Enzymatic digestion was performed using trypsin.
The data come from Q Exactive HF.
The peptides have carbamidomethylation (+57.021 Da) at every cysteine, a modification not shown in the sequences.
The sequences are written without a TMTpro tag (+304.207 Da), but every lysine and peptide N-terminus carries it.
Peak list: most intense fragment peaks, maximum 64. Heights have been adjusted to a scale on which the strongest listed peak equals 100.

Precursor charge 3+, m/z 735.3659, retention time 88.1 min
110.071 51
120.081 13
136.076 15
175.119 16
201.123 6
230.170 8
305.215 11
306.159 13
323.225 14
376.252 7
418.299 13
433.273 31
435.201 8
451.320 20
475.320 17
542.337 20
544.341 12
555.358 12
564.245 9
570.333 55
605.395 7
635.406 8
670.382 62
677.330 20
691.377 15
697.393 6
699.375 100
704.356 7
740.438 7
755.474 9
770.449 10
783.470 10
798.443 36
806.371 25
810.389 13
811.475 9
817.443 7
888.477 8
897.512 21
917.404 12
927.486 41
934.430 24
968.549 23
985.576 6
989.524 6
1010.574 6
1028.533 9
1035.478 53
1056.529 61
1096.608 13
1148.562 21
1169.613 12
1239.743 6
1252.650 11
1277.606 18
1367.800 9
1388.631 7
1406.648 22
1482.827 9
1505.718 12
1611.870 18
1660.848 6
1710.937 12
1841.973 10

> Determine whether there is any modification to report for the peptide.
None to report.

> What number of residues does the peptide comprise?
15 residues long.

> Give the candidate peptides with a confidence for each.
QHEVEELTQELEEMR
Probability correct: 0.99
Alternative assignments: -

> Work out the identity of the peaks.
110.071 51 imm(H)
120.081 13 unknown
136.076 15 unknown
175.119 16 y1+
201.123 6 unknown
230.170 8 unknown
305.215 11 whole tag
306.159 13 y2+
323.225 14 unknown
376.252 7 unknown
418.299 13 unknown
433.273 31 b1+
435.201 8 y3+
451.320 20 unknown
475.320 17 unknown
542.337 20 a2+
544.341 12 unknown
555.358 12 unknown
564.245 9 y4+
570.333 55 b2+
605.395 7 unknown
635.406 8 unknown
670.382 62 unknown
677.330 20 y5+
691.377 15 unknown
697.393 6 unknown
699.375 100 b3+
704.356 7 unknown
740.438 7 unknown
755.474 9 unknown
770.449 10 a4+
783.470 10 unknown
798.443 36 b4+
806.371 25 y6+
810.389 13 unknown
811.475 9 unknown
817.443 7 unknown
888.477 8 unknown
897.512 21 unknown
917.404 12 y7-NH3+
927.486 41 b5+
934.430 24 y7+
968.549 23 unknown
985.576 6 unknown
989.524 6 unknown
1010.574 6 unknown
1028.533 9 a6+
1035.478 53 y8+
1056.529 61 b6+
1096.608 13 unknown
1148.562 21 y9+
1169.613 12 b7+
1239.743 6 unknown
1252.650 11 b8-H2O+
1277.606 18 y10+
1367.800 9 unknown
1388.631 7 y11-H2O+
1406.648 22 y11+
1482.827 9 unknown
1505.718 12 y12+
1611.870 18 unknown
1660.848 6 unknown
1710.937 12 unknown
1841.973 10 unknown

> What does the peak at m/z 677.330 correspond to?
The ion at m/z 677.330 is y5+, corresponding to the last 5 residues (LEEMR), charge 1+.

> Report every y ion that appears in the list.
y1, y2, y3, y4, y5, y6, y7, y8, y9, y10, y11 and y12.